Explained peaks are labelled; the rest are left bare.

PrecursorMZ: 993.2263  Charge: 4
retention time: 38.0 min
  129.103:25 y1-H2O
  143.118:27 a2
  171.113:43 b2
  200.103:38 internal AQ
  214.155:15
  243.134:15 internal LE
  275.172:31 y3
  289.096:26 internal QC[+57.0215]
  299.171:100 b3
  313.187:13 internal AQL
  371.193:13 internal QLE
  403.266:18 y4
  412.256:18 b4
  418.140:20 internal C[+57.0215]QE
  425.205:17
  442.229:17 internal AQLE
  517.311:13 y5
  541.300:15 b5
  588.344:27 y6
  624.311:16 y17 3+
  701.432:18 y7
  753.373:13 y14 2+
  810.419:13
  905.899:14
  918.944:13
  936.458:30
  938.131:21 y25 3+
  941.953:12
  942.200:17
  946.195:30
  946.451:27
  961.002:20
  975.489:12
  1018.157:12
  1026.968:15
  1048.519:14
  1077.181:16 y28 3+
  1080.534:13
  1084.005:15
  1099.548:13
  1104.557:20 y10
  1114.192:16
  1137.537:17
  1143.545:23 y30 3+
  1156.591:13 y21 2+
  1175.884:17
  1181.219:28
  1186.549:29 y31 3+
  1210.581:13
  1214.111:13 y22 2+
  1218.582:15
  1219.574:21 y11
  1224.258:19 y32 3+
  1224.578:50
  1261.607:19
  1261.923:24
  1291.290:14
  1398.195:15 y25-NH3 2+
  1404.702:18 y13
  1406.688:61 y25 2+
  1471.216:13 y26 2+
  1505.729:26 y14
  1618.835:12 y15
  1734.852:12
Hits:
1) VAQLEAQC[+57.0215]QEPC[+57.0215]KDTVQIHDITGKDC[+57.0215]QDIANKGAK isolated at M+1 (55%)
2) VAQLEAQ[+0.9840]C[+57.0215]QEPC[+57.0215]KDTVQIHDITGKDC[+57.0215]QDIANKGAK (20%)
3) VAQLEAQC[+57.0215]Q[+0.9840]EPC[+57.0215]KDTVQIHDITGKDC[+57.0215]QDIANKGAK (15%)
Source protein: Fibrinogen gamma chain (FGG, P02679)
Protein positions: 154-188
Measured neutral mass: 3968.876 Da (M+1 peak)

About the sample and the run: The material is from Homo sapiens. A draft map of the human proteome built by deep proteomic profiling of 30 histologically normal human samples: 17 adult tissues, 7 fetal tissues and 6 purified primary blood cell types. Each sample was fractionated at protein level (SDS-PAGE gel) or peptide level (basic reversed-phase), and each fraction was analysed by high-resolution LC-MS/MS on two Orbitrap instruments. Sample details: clinical group: histologically normal; time: fetal; material: ovary; extract: basic reversed-phase peptide fractionation; method: basic reversed-phase fractionation, LTQ Orbitrap Elite; fraction: 01. Cleavage enzyme: trypsin. Fragmentation technique: HCD.